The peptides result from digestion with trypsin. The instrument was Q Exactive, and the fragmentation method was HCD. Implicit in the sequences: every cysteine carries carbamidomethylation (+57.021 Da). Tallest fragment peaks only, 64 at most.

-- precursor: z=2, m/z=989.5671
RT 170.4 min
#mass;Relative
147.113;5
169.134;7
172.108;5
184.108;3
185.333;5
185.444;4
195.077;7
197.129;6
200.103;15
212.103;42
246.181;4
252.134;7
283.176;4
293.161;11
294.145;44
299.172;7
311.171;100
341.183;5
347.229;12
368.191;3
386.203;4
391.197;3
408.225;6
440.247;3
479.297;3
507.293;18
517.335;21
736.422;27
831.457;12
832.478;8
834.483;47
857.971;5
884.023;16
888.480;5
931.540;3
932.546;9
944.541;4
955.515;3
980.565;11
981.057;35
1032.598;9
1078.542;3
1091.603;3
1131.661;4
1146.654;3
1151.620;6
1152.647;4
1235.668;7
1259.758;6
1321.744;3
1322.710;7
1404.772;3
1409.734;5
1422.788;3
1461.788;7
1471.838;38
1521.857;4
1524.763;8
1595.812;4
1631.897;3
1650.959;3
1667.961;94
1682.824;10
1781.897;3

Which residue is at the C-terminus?
Lysine [K].

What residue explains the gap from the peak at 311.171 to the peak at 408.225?
The spacing comes out at 97.054. That corresponds to proline (P), residue mass 97.053.

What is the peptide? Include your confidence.
* NPVPVPDKVTVSLDGLTVK (confidence 0.99)

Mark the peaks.
147.113 = y1 | 169.134 = internal-PV-CO | 184.108 = a2 | 195.077 = b2-NH3 | 197.129 = internal-PV | 212.103 = b2 | 246.181 = y2 | 283.176 = a3 | 293.161 = b3-H2O | 294.145 = b3-NH3 | 311.171 = b3 | 341.183 = internal-PDK | 347.229 = y3 | 391.197 = b4-NH3 | 408.225 = b4 | 440.247 = internal-VPDK | 479.297 = a5 | 507.293 = b5 | 517.335 = y5 | 736.422 = y14²⁺ | 832.478 = y8 | 834.483 = y16²⁺ | 857.971 = b17-H2O²⁺ | 884.023 = y17²⁺ | 931.540 = y9 | 932.546 = y18²⁺ | 980.565 = parent-H2O²⁺ | 981.057 = parent-NH3²⁺ | 1032.598 = y10 | 1131.661 = y11 | 1146.654 = b11 | 1259.758 = y12 | 1461.788 = b14 | 1471.838 = y14 | 1631.897 = b16 | 1667.961 = y16

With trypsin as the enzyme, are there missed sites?
1 altogether: after K8.

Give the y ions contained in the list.
y1, y2, y3, y5, y8, y9, y10, y11, y12, y14, y16, y17 and y18.

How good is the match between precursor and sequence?
From the calculated m/z, 989.5646, an error of +2.5 ppm follows.